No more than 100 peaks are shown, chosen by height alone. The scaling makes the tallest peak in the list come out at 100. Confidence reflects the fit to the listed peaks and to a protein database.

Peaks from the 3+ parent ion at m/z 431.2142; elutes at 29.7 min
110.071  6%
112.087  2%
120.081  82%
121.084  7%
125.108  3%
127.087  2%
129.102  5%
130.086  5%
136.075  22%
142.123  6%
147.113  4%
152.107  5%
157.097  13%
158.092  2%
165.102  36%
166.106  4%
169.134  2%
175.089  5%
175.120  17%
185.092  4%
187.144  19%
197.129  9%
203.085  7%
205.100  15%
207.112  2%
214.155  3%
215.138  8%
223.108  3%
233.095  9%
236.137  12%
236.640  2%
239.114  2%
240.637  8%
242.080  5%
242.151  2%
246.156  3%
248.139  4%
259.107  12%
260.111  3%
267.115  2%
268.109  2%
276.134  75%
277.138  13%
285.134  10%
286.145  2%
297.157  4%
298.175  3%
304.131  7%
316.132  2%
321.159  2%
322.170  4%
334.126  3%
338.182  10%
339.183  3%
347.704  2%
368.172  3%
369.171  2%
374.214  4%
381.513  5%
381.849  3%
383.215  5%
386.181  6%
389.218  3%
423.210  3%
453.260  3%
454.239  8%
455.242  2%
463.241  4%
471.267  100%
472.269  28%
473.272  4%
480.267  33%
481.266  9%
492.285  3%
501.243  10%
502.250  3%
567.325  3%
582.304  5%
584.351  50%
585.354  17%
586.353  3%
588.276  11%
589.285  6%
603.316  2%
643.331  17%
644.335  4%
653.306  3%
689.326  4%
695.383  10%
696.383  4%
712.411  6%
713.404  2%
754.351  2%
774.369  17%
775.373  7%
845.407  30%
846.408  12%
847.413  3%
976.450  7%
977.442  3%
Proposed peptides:
- LTTMAMYPHAR (0.99)
Theoretical neutral mass: 1290.6213 Da
Error: -0.4 ppm
Share of listed intensity explained: 27%
Bonds covered: 9 of 10
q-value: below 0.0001
Order taken from the database: L1-T2
Interpreted peaks: Imm-H 110.07, Imm-R-NH3 112.09, Imm-Y 136.08, y1-NH3 158.09, y1 175.12, a2 187.14, b2-H2O 197.13, b2 215.14, y4++ 240.64, y2 246.16, b3-H2O 298.18, int(TMA) 304.13, y5++ 322.17, int(MAM) 334.13, y3 383.22, y7++ 423.21, y4-NH3 463.24, y4 480.27, y4 13C 481.27, y5 643.33, y5 13C 644.34, y6 774.37, y6 13C 775.37, y7 845.41, y7 13C 846.41, y7 13C2 847.41, y8 976.45
Apparently also in the isolation window: FHTITTSYYR, 3+, precursor 430.21. Ions: b2 285.13, y2 338.18, b3 386.18, y3 501.24, y4 588.28, y5 689.33

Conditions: Organisms in this study: Homo sapiens and Mus musculus. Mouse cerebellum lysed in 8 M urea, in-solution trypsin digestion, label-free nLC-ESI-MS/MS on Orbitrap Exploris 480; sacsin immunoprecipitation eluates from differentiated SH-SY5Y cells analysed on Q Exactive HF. Sample details: strain: C57BL/6; material: cerebellum; genotype: wild type; extract: whole tissue lysate (8 M urea); method: Orbitrap Exploris 480. Proteins were cut into peptides with trypsin. The technique used to fragment the peptides was HCD.